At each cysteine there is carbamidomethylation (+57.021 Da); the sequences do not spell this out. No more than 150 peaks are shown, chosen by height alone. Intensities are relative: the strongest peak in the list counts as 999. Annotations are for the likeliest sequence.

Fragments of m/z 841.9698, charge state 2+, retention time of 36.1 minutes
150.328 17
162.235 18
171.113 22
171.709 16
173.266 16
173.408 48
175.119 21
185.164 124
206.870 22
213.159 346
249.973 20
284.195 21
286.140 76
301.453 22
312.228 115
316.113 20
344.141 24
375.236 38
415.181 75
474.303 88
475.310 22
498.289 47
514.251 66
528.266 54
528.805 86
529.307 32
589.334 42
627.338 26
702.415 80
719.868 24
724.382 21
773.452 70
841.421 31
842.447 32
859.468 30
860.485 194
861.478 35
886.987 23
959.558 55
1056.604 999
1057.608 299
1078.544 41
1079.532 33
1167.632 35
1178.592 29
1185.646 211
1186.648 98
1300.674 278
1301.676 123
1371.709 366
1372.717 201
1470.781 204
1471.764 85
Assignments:
171.113 → int VA
175.119 → y1
185.164 → a2
213.159 → b2
284.195 → int IVA
286.140 → int VAD
312.228 → b3
316.113 → int ADE
375.236 → y3
415.181 → int VADE
474.303 → y4
475.310 → y4 iso1
498.289 → b5
528.805 → y10++
529.307 → y10++ iso1
589.334 → y5
627.338 → b6
702.415 → y6
724.382 → b7
773.452 → y7
860.485 → y8
959.558 → y9
1056.604 → y10
1057.608 → y10 iso1
1167.632 → y11-H2O
1185.646 → y11
1186.648 → y11 iso1
1300.674 → y12
1301.676 → y12 iso1
1371.709 → y13
1372.717 → y13 iso1
1470.781 → y14
Candidate: VIVADEPVSALDVSIR (confident)
Modifications: none
Molecular formula: C74H127N19O25
Theoretical neutral mass: 1681.9251 Da
Error: -0.0 ppm
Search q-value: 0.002
Protein's organism: Ferrimicrobium acidiphilum
Measured neutral mass: 1681.925 Da
Termini: one end was not made by the enzyme
Order not fixed by the main ion series: V1-I2, S14-I15

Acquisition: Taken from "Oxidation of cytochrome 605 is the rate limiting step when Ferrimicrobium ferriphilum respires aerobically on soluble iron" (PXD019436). The biological source of the sample is Ferrimicrobium acidiphilum DSM 19497. The sample: strain: DSM 19497; material: cells. Digested with trypsin. How were the spectra acquired? On Orbitrap Fusion, using HCD.